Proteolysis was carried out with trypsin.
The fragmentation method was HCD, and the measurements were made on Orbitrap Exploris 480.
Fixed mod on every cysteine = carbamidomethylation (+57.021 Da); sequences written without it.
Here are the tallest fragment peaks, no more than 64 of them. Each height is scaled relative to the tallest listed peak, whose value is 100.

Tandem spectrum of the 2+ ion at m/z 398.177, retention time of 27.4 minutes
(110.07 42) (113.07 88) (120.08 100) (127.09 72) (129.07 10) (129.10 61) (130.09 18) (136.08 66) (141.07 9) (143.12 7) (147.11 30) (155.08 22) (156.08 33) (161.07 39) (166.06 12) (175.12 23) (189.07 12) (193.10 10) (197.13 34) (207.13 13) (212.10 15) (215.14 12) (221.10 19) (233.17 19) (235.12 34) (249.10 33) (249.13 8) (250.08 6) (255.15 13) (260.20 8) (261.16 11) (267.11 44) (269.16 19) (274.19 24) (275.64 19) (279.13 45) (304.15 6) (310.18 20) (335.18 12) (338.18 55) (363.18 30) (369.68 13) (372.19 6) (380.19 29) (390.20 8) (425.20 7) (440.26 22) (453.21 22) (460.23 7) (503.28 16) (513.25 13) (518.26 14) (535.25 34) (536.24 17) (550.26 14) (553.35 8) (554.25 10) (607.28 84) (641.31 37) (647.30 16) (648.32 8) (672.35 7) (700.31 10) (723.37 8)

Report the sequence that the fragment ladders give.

With m/z 398.177 and charge 2+, the precursor has a neutral mass of 794.339 Da.

Beginning at water plus a proton (19.018), read the y ions from the C-terminus:
y1 175.12: +156.10 = R
y2 338.18: +163.06 = Y
y3 453.21: +115.03 = D
y4 550.26: +97.05 = P
y5 607.28: +57.02 = G
From the last y ion up to MH+: 188.07 = a mass that would fit G + M, or S + T

These singly charged ions give only part of the sequence: {188.07}GPDYR.

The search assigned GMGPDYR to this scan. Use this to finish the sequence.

188.07: GM, 188.062 by calculation
Calculated mass 794.338 Da; observed 794.339 Da.

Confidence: probable, 95%
Peaks accounted for:
imm. Y 136.08
a2 161.07
y1 175.12
b2 189.07
y4++ 275.64
y5++ 304.15
y2 338.18
y3 453.21
y4 550.26
y5 607.28